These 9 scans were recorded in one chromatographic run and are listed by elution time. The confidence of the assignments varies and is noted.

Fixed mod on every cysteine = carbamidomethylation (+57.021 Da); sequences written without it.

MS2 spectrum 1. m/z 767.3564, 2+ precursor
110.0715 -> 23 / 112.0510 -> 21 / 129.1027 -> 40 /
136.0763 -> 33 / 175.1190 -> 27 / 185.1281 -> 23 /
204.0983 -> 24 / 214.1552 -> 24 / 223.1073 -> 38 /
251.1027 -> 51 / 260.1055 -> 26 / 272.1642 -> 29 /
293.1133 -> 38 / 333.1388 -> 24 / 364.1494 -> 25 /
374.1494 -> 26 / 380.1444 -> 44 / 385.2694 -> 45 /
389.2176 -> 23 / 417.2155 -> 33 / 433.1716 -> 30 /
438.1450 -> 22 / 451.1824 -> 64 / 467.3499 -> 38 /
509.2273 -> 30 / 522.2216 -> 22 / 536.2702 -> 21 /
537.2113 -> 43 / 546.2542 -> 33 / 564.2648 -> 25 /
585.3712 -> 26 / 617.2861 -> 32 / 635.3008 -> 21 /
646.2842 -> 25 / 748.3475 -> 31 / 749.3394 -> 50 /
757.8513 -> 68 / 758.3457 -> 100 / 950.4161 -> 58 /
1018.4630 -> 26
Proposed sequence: QIFGHSDTGSSPSGR selected as M+1
Match confidence: 0.55
Not ruled out: n/a
Marked peaks:
110.0715 -> 23 H immonium / 112.0510 -> 21 n/a / 129.1027 -> 40 n/a /
136.0763 -> 33 n/a / 175.1190 -> 27 y(1) / 185.1281 -> 23 n/a /
204.0983 -> 24 n/a / 214.1552 -> 24 a(2) / 223.1073 -> 38 n/a /
251.1027 -> 51 n/a / 260.1055 -> 26 n/a / 272.1642 -> 29 n/a /
293.1133 -> 38 n/a / 333.1388 -> 24 internal TGSS / 364.1494 -> 25 n/a /
374.1494 -> 26 n/a / 380.1444 -> 44 n/a / 385.2694 -> 45 n/a /
389.2176 -> 23 b(3) / 417.2155 -> 33 n/a / 433.1716 -> 30 n/a /
438.1450 -> 22 n/a / 451.1824 -> 64 n/a / 467.3499 -> 38 n/a /
509.2273 -> 30 n/a / 522.2216 -> 22 n/a / 536.2702 -> 21 n/a /
537.2113 -> 43 n/a / 546.2542 -> 33 n/a / 564.2648 -> 25 n/a /
585.3712 -> 26 n/a / 617.2861 -> 32 n/a / 635.3008 -> 21 n/a /
646.2842 -> 25 y(13)++ / 748.3475 -> 31 y(8) / 749.3394 -> 50 n/a /
757.8513 -> 68 precursor-H2O++ / 758.3457 -> 100 precursor-NH3++ / 950.4161 -> 58 y(10) /
1018.4630 -> 26 n/a

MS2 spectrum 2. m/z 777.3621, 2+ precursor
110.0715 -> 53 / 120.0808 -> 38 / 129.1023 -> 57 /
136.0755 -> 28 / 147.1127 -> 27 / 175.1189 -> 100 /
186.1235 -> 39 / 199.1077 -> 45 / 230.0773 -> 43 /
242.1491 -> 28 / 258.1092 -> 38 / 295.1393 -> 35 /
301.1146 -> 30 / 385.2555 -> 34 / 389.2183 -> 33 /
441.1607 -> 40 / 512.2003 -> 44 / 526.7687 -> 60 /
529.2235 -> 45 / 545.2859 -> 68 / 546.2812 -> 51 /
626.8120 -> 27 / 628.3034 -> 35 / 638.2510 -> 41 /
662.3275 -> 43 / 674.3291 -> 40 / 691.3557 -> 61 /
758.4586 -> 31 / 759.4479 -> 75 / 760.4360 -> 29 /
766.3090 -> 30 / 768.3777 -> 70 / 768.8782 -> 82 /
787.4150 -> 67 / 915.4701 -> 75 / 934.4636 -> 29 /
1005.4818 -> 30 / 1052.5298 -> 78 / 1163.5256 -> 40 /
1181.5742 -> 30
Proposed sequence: GGDAAEHQLECPLR selected as M+1
Match confidence: 0.99
Not ruled out: n/a
Marked peaks:
110.0715 -> 53 H immonium / 120.0808 -> 38 n/a / 129.1023 -> 57 n/a /
136.0755 -> 28 n/a / 147.1127 -> 27 n/a / 175.1189 -> 100 y(1) /
186.1235 -> 39 n/a / 199.1077 -> 45 n/a / 230.0773 -> 43 b(3) /
242.1491 -> 28 internal QL / 258.1092 -> 38 internal DAA / 295.1393 -> 35 n/a /
301.1146 -> 30 b(4) / 385.2555 -> 34 y(3) / 389.2183 -> 33 n/a /
441.1607 -> 40 n/a / 512.2003 -> 44 n/a / 526.7687 -> 60 y(8)++ /
529.2235 -> 45 n/a / 545.2859 -> 68 y(4) / 546.2812 -> 51 n/a /
626.8120 -> 27 y(10)++ / 628.3034 -> 35 n/a / 638.2510 -> 41 b(7) /
662.3275 -> 43 y(11)++ / 674.3291 -> 40 y(5) / 691.3557 -> 61 n/a /
758.4586 -> 31 n/a / 759.4479 -> 75 n/a / 760.4360 -> 29 n/a /
766.3090 -> 30 b(8) / 768.3777 -> 70 n/a / 768.8782 -> 82 n/a /
787.4150 -> 67 y(6) / 915.4701 -> 75 y(7) / 934.4636 -> 29 n/a /
1005.4818 -> 30 n/a / 1052.5298 -> 78 y(8) / 1163.5256 -> 40 n/a /
1181.5742 -> 30 y(9)

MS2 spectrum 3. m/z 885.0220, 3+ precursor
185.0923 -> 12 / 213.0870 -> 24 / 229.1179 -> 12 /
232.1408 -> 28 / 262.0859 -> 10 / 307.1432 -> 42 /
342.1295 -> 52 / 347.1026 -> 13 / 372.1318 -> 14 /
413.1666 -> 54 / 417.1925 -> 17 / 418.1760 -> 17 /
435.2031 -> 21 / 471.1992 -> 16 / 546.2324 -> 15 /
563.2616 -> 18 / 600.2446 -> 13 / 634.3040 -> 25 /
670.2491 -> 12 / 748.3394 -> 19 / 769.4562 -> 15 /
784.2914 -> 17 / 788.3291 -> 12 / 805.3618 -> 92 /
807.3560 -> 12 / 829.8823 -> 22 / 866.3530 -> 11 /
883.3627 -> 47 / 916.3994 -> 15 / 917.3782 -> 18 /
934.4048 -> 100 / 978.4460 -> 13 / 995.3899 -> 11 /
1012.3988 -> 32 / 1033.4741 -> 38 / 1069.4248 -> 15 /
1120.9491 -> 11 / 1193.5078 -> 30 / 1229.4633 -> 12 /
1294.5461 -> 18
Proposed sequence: DPEAPCNVEGCETCVEGNAQQCK selected as M+1
Match confidence: 0.99
Not ruled out: n/a
Marked peaks:
185.0923 -> 12 a(2) / 213.0870 -> 24 b(2) / 229.1179 -> 12 internal VE /
232.1408 -> 28 n/a / 262.0859 -> 10 internal TC / 307.1432 -> 42 y(2) /
342.1295 -> 52 b(3) / 347.1026 -> 13 internal EGC / 372.1318 -> 14 internal PCN /
413.1666 -> 54 b(4) / 417.1925 -> 17 y(3)-H2O / 418.1760 -> 17 y(3)-NH3 /
435.2031 -> 21 y(3) / 471.1992 -> 16 internal PCNV / 546.2324 -> 15 y(4)-NH3 /
563.2616 -> 18 y(4) / 600.2446 -> 13 internal PCNVE / 634.3040 -> 25 y(5) /
670.2491 -> 12 b(6) / 748.3394 -> 19 y(6) / 769.4562 -> 15 n/a /
784.2914 -> 17 b(7) / 788.3291 -> 12 y(7)-NH3 / 805.3618 -> 92 y(7) /
807.3560 -> 12 n/a / 829.8823 -> 22 n/a / 866.3530 -> 11 n/a /
883.3627 -> 47 b(8) / 916.3994 -> 15 y(8)-H2O / 917.3782 -> 18 y(8)-NH3 /
934.4048 -> 100 y(8) / 978.4460 -> 13 n/a / 995.3899 -> 11 n/a /
1012.3988 -> 32 b(9) / 1033.4741 -> 38 y(9) / 1069.4248 -> 15 b(10) /
1120.9491 -> 11 n/a / 1193.5078 -> 30 y(10) / 1229.4633 -> 12 b(11) /
1294.5461 -> 18 y(11)

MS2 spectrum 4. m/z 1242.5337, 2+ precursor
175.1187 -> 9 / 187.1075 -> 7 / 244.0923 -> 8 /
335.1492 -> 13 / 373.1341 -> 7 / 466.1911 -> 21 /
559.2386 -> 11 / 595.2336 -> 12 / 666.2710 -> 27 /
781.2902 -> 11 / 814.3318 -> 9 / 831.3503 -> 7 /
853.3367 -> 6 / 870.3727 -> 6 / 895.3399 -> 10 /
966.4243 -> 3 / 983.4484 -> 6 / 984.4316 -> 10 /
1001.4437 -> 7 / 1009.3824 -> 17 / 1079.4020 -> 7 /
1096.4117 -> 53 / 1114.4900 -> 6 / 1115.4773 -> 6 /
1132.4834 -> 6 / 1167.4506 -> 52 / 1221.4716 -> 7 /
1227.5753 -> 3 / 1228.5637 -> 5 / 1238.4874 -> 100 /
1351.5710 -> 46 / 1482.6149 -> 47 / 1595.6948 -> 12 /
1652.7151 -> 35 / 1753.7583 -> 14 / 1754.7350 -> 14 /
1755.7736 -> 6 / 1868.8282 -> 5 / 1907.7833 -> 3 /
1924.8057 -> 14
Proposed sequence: SVDQEGNTGLMIAASNNDAEMCR selected as M+1
Match confidence: 0.99
Not ruled out: n/a
Marked peaks:
175.1187 -> 9 y(1) / 187.1075 -> 7 b(2) / 244.0923 -> 8 internal DQ /
335.1492 -> 13 y(2) / 373.1341 -> 7 internal DQE / 466.1911 -> 21 y(3) /
559.2386 -> 11 b(5) / 595.2336 -> 12 y(4) / 666.2710 -> 27 y(5) /
781.2902 -> 11 y(6) / 814.3318 -> 9 n/a / 831.3503 -> 7 b(8) /
853.3367 -> 6 n/a / 870.3727 -> 6 n/a / 895.3399 -> 10 y(7) /
966.4243 -> 3 n/a / 983.4484 -> 6 b(10)-H2O / 984.4316 -> 10 b(10)-NH3 /
1001.4437 -> 7 b(10) / 1009.3824 -> 17 y(8) / 1079.4020 -> 7 n/a /
1096.4117 -> 53 y(9) / 1114.4900 -> 6 b(11)-H2O / 1115.4773 -> 6 b(11)-NH3 /
1132.4834 -> 6 b(11) / 1167.4506 -> 52 y(10) / 1221.4716 -> 7 y(11)-NH3 /
1227.5753 -> 3 b(12)-H2O / 1228.5637 -> 5 b(12)-NH3 / 1238.4874 -> 100 y(11) /
1351.5710 -> 46 y(12) / 1482.6149 -> 47 y(13) / 1595.6948 -> 12 y(14) /
1652.7151 -> 35 y(15) / 1753.7583 -> 14 y(16) / 1754.7350 -> 14 n/a /
1755.7736 -> 6 n/a / 1868.8282 -> 5 n/a / 1907.7833 -> 3 y(18)-NH3 /
1924.8057 -> 14 n/a

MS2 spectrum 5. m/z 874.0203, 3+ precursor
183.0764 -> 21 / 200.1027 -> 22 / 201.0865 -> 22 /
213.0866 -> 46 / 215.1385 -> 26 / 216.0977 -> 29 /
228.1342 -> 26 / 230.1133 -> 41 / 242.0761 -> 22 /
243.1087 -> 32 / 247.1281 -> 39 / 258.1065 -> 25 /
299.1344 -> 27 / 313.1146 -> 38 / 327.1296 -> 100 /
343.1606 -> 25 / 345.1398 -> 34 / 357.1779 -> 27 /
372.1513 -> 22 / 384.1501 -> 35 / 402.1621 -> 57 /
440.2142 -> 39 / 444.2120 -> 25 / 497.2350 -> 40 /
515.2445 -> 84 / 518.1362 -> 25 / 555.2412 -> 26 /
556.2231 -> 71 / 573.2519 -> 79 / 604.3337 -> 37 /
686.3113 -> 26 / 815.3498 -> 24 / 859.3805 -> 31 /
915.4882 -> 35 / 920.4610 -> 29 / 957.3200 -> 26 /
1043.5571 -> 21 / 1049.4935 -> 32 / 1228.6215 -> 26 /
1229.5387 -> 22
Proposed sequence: GDSAALSQEVNQEAEGDDDDPDNLD selected as M+1
Match confidence: 0.60
Not ruled out: n/a
Marked peaks:
183.0764 -> 21 n/a / 200.1027 -> 22 n/a / 201.0865 -> 22 n/a /
213.0866 -> 46 n/a / 215.1385 -> 26 n/a / 216.0977 -> 29 n/a /
228.1342 -> 26 n/a / 230.1133 -> 41 internal SAA / 242.0761 -> 22 b(3)-H2O /
243.1087 -> 32 n/a / 247.1281 -> 39 y(2) / 258.1065 -> 25 internal AEG /
299.1344 -> 27 n/a / 313.1146 -> 38 b(4)-H2O / 327.1296 -> 100 internal PDN /
343.1606 -> 25 y(3)-H2O / 345.1398 -> 34 internal SQE / 357.1779 -> 27 internal QEV /
372.1513 -> 22 internal NQE / 384.1501 -> 35 b(5)-H2O / 402.1621 -> 57 b(5) /
440.2142 -> 39 internal PDNL / 444.2120 -> 25 internal SQEV / 497.2350 -> 40 b(6)-H2O /
515.2445 -> 84 b(6) / 518.1362 -> 25 n/a / 555.2412 -> 26 y(5)-H2O /
556.2231 -> 71 y(5)-NH3 / 573.2519 -> 79 y(5) / 604.3337 -> 37 n/a /
686.3113 -> 26 n/a / 815.3498 -> 24 n/a / 859.3805 -> 31 b(9) /
915.4882 -> 35 n/a / 920.4610 -> 29 n/a / 957.3200 -> 26 n/a /
1043.5571 -> 21 n/a / 1049.4935 -> 32 n/a / 1228.6215 -> 26 n/a /
1229.5387 -> 22 n/a

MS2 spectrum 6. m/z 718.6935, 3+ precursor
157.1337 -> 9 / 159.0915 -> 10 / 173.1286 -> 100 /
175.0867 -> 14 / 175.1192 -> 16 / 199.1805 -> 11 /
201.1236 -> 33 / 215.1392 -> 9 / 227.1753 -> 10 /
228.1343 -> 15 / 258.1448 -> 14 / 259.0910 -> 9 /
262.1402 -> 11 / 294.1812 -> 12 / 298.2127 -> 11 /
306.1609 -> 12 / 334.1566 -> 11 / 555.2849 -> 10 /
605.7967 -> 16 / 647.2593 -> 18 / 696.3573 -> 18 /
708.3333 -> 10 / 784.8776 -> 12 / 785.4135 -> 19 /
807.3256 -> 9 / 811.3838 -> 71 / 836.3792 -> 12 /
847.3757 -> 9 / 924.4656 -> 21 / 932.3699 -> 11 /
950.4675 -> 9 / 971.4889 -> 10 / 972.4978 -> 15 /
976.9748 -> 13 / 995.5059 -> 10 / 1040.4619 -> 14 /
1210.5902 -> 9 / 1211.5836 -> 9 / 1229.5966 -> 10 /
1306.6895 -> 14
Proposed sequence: SIGMGYHTPITAIN[Deamidated]GTYIDK selected as M+1
Match confidence: 0.75
Not ruled out: n/a
Marked peaks:
157.1337 -> 9 n/a / 159.0915 -> 10 n/a / 173.1286 -> 100 a(2) /
175.0867 -> 14 n/a / 175.1192 -> 16 n/a / 199.1805 -> 11 n/a /
201.1236 -> 33 b(2) / 215.1392 -> 9 internal IT / 227.1753 -> 10 n/a /
228.1343 -> 15 n/a / 258.1448 -> 14 b(3) / 259.0910 -> 9 n/a /
262.1402 -> 11 y(2) / 294.1812 -> 12 n/a / 298.2127 -> 11 n/a /
306.1609 -> 12 n/a / 334.1566 -> 11 n/a / 555.2849 -> 10 n/a /
605.7967 -> 16 n/a / 647.2593 -> 18 n/a / 696.3573 -> 18 y(6) /
708.3333 -> 10 n/a / 784.8776 -> 12 n/a / 785.4135 -> 19 n/a /
807.3256 -> 9 n/a / 811.3838 -> 71 y(7) / 836.3792 -> 12 n/a /
847.3757 -> 9 b(8) / 924.4656 -> 21 y(8) / 932.3699 -> 11 n/a /
950.4675 -> 9 n/a / 971.4889 -> 10 n/a / 972.4978 -> 15 n/a /
976.9748 -> 13 y(18)++ / 995.5059 -> 10 y(9) / 1040.4619 -> 14 n/a /
1210.5902 -> 9 n/a / 1211.5836 -> 9 b(12)-H2O / 1229.5966 -> 10 b(12) /
1306.6895 -> 14 y(12)

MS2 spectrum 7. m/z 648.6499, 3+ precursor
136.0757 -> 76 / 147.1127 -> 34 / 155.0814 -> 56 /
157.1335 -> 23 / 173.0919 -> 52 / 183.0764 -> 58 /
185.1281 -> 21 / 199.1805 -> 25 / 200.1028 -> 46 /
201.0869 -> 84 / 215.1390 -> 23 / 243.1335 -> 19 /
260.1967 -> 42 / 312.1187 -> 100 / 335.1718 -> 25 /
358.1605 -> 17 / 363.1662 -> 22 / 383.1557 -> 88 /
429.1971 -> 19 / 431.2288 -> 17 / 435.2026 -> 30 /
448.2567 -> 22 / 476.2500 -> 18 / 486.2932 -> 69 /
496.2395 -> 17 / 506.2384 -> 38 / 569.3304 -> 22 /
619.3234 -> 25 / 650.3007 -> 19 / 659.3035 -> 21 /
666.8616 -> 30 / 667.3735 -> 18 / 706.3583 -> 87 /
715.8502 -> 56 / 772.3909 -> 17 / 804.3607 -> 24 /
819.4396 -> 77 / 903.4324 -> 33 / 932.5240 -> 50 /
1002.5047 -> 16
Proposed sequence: EAEAIIEDAVVHT[Phospho]PEIK
Match confidence: 0.99
Not ruled out: n/a
Marked peaks:
136.0757 -> 76 n/a / 147.1127 -> 34 y(1) / 155.0814 -> 56 n/a /
157.1335 -> 23 internal AI-CO / 173.0919 -> 52 a(2) / 183.0764 -> 58 b(2)-H2O /
185.1281 -> 21 internal AI / 199.1805 -> 25 n/a / 200.1028 -> 46 n/a /
201.0869 -> 84 b(2) / 215.1390 -> 23 internal IE-CO / 243.1335 -> 19 internal IE /
260.1967 -> 42 y(2) / 312.1187 -> 100 b(3)-H2O / 335.1718 -> 25 n/a /
358.1605 -> 17 internal IED / 363.1662 -> 22 n/a / 383.1557 -> 88 b(4)-H2O /
429.1971 -> 19 internal IEDA / 431.2288 -> 17 n/a / 435.2026 -> 30 n/a /
448.2567 -> 22 n/a / 476.2500 -> 18 n/a / 486.2932 -> 69 y(4) /
496.2395 -> 17 b(5)-H2O / 506.2384 -> 38 n/a / 569.3304 -> 22 y(5)-H3PO4 /
619.3234 -> 25 n/a / 650.3007 -> 19 y(11)-H2O++ / 659.3035 -> 21 y(11)++ /
666.8616 -> 30 y(12)-H3PO4++ / 667.3735 -> 18 n/a / 706.3583 -> 87 n/a /
715.8502 -> 56 y(12)++ / 772.3909 -> 17 y(13)++ / 804.3607 -> 24 y(6) /
819.4396 -> 77 n/a / 903.4324 -> 33 y(7) / 932.5240 -> 50 n/a /
1002.5047 -> 16 y(8)

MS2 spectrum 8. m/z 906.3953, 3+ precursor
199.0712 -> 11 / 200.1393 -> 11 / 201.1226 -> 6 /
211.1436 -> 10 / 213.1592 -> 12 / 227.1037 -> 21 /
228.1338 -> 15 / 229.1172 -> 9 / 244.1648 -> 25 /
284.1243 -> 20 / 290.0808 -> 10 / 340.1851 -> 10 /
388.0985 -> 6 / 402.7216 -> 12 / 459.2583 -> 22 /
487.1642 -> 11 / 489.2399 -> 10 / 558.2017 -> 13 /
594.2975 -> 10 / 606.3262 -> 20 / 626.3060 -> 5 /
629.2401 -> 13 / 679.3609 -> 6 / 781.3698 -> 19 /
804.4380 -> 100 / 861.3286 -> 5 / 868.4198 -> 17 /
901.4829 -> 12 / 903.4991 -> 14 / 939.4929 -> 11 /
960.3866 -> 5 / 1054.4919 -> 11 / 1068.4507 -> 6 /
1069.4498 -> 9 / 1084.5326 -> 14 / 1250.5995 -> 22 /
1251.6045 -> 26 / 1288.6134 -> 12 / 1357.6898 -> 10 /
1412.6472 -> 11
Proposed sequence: FGYTQLDSSTCVSDTCISDDVAFK selected as M+1
Match confidence: 0.60
Not ruled out: n/a
Marked peaks:
199.0712 -> 11 n/a / 200.1393 -> 11 n/a / 201.1226 -> 6 n/a /
211.1436 -> 10 n/a / 213.1592 -> 12 n/a / 227.1037 -> 21 n/a /
228.1338 -> 15 n/a / 229.1172 -> 9 n/a / 244.1648 -> 25 n/a /
284.1243 -> 20 n/a / 290.0808 -> 10 n/a / 340.1851 -> 10 n/a /
388.0985 -> 6 n/a / 402.7216 -> 12 n/a / 459.2583 -> 22 n/a /
487.1642 -> 11 n/a / 489.2399 -> 10 n/a / 558.2017 -> 13 n/a /
594.2975 -> 10 n/a / 606.3262 -> 20 n/a / 626.3060 -> 5 n/a /
629.2401 -> 13 n/a / 679.3609 -> 6 n/a / 781.3698 -> 19 y(7) /
804.4380 -> 100 n/a / 861.3286 -> 5 n/a / 868.4198 -> 17 n/a /
901.4829 -> 12 n/a / 903.4991 -> 14 n/a / 939.4929 -> 11 n/a /
960.3866 -> 5 n/a / 1054.4919 -> 11 y(9) / 1068.4507 -> 6 n/a /
1069.4498 -> 9 n/a / 1084.5326 -> 14 n/a / 1250.5995 -> 22 n/a /
1251.6045 -> 26 n/a / 1288.6134 -> 12 n/a / 1357.6898 -> 10 n/a /
1412.6472 -> 11 n/a

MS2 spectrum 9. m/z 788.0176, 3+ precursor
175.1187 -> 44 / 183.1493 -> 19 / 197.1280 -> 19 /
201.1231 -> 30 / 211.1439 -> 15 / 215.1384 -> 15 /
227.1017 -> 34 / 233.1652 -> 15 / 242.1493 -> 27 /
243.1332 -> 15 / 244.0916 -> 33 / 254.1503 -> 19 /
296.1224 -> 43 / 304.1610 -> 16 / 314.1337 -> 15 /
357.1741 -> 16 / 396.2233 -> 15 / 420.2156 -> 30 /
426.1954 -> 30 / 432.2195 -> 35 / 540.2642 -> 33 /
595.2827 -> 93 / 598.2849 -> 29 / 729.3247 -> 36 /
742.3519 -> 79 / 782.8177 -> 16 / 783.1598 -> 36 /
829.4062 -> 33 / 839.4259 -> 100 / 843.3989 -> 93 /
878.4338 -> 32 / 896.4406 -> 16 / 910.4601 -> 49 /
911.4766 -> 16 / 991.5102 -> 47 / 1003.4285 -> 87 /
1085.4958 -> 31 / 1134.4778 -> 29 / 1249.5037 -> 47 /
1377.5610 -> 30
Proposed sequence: AAPGVSEQMLQDMCTFYQER selected as M+1
Match confidence: 0.99
Not ruled out: n/a
Marked peaks:
175.1187 -> 44 y(1) / 183.1493 -> 19 n/a / 197.1280 -> 19 n/a /
201.1231 -> 30 n/a / 211.1439 -> 15 n/a / 215.1384 -> 15 n/a /
227.1017 -> 34 n/a / 233.1652 -> 15 n/a / 242.1493 -> 27 internal LQ /
243.1332 -> 15 n/a / 244.0916 -> 33 internal QD / 254.1503 -> 19 internal PGV /
296.1224 -> 43 n/a / 304.1610 -> 16 y(2) / 314.1337 -> 15 n/a /
357.1741 -> 16 internal LQD / 396.2233 -> 15 b(5) / 420.2156 -> 30 n/a /
426.1954 -> 30 n/a / 432.2195 -> 35 y(3) / 540.2642 -> 33 n/a /
595.2827 -> 93 y(4) / 598.2849 -> 29 internal PGVSEQ / 729.3247 -> 36 n/a /
742.3519 -> 79 y(5) / 782.8177 -> 16 n/a / 783.1598 -> 36 n/a /
829.4062 -> 33 n/a / 839.4259 -> 100 n/a / 843.3989 -> 93 y(6) /
878.4338 -> 32 n/a / 896.4406 -> 16 n/a / 910.4601 -> 49 n/a /
911.4766 -> 16 n/a / 991.5102 -> 47 n/a / 1003.4285 -> 87 y(7) /
1085.4958 -> 31 n/a / 1134.4778 -> 29 y(8) / 1249.5037 -> 47 y(9) /
1377.5610 -> 30 y(10)

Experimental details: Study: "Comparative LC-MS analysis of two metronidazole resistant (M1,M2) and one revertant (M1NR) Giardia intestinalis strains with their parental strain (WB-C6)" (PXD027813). The sample under study is from Giardia lamblia ATCC 50803. The protease used was trypsin. The spectra come from Q Exactive Plus, and fragmentation was by HCD.